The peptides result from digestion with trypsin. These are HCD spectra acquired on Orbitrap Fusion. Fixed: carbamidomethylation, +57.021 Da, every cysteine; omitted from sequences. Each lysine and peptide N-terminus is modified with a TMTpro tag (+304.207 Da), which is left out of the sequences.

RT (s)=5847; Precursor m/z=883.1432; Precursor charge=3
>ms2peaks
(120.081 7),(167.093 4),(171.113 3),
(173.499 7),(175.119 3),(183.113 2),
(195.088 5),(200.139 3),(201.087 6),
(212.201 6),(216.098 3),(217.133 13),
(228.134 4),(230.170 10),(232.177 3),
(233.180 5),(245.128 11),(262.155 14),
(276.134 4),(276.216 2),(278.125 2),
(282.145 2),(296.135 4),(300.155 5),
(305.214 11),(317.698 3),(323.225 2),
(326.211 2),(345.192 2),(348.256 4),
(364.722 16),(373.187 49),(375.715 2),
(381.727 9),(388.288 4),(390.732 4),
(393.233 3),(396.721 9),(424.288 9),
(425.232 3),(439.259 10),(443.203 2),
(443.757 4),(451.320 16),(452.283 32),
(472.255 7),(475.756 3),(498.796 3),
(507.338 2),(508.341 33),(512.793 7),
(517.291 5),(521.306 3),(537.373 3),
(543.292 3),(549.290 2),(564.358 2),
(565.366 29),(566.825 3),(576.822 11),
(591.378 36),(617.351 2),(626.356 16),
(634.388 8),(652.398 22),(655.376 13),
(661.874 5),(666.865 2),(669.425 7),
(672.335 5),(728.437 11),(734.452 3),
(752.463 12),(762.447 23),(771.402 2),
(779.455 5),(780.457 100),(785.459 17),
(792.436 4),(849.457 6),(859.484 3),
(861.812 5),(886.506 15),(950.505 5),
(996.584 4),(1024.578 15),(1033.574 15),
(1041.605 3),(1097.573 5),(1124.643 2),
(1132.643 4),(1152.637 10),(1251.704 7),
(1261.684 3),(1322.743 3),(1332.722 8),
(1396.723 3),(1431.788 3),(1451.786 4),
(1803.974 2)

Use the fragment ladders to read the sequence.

With a charge of 3+, the precursor at m/z 883.1432 amounts to 2646.408 Da as a neutral molecule.

y series, C-terminal end first, starting from the mass of water plus a proton (19.018):
y1 451.320: +432.302 = K(+304.21)
y2 508.341: +57.021 = G
y3 655.376: +147.035 = M(+15.99)
y4 792.436: +137.060 = H
y5 849.457: +57.021 = G
y6 950.505: +101.048 = T
y7 1097.573: +147.068 = F
y 1396.723: +299.150 = possibly L/I + W (order not shown)
Delta mass, final y ion to intact peptide (MH+): 1250.69 = a gap, not read here

The b series goes from the N-terminus, and its starting value is a proton (1.007):
b1 452.283: +451.276 = F with the terminal +304.21
b2 565.366: +113.083 = L/I
b3 652.398: +87.032 = S
b4 780.457: +128.059 = Q
b6 1024.578: +244.121 = possibly F + P, or L/I + M (order not shown)
b7 1152.637: +128.059 = Q
b8 1251.704: +99.067 = V
b9 1322.743: +71.039 = A
b10 1451.786: +129.043 = E

The complement of y 1097.573 lies 99.06 from b 1451.786: V

These singly charged ions give only part of the sequence: FLSQ[gap 244.121]QVAEVFTGHM(ox)GK. Leu and Ile weigh the same, so both are written L.

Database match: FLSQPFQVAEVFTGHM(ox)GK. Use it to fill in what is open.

PF weighs 244.121, for the gap of 244.121.
Total: 2646.413 Da calculated, 2646.408 Da from the precursor.

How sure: 99%
Assigned peaks:
y(1) +K	451.320
y(2) +G	508.341
y(3) +M(ox)	655.376
y(4) +H	792.436
y(4)^2+	396.721
y(5) +G	849.457
y(5)^2+	425.232
y(6) +T	950.505
y(6)^2+	475.756
y(7) +F	1097.573
y(7)^2+	549.290
y(10) +AEV	1396.723
b(1) +F	452.283
b(2) +L	565.366
b(3) +S	652.398
b(4) +Q	780.457
b(6) +PF	1024.578
b(7) +Q	1152.637
b(8) +V	1251.704
b(9) +A	1322.743
b(10) +E	1451.786
y(3)-CH4SO	591.378
y(4)-CH4SO	728.437
y(4)-CH4SO^2+	364.722
y(5)-CH4SO	785.459
y(5)-CH4SO^2+	393.233
y(6)-CH4SO	886.506
y(6)-CH4SO^2+	443.757
y(7)-CH4SO	1033.574
y(7)-CH4SO^2+	517.291
y(8)-CH4SO	1132.643
y(9)-CH4SO	1261.684
y(10)-CH4SO	1332.722
y(11)-CH4SO	1431.788
y(14)-CH4SO	1803.974
b(3)-H2O	634.388
b(4)-H2O	762.447
a(1)	424.288
a(2)	537.373
a(4)	752.463
a(6)	996.584
a(7)	1124.643
parent-CH4SO^3+	861.812
int GH-CO	167.093
int VA	171.113
int GH	195.088
int QV-CO	200.139
int AE	201.087
int SQ	216.098
int PF-CO	217.133
int QV	228.134
int PF	245.128
int FQ	276.134
int TGH-H2O	278.125
int VAE-H2O	282.145
int TGH	296.135
int VAE	300.155
int QPF	373.187
int FTGH	443.203
int PFQV	472.255
int PFQVA	543.292
int PFQVAE	672.335
imm. F	120.081
tag ion	305.214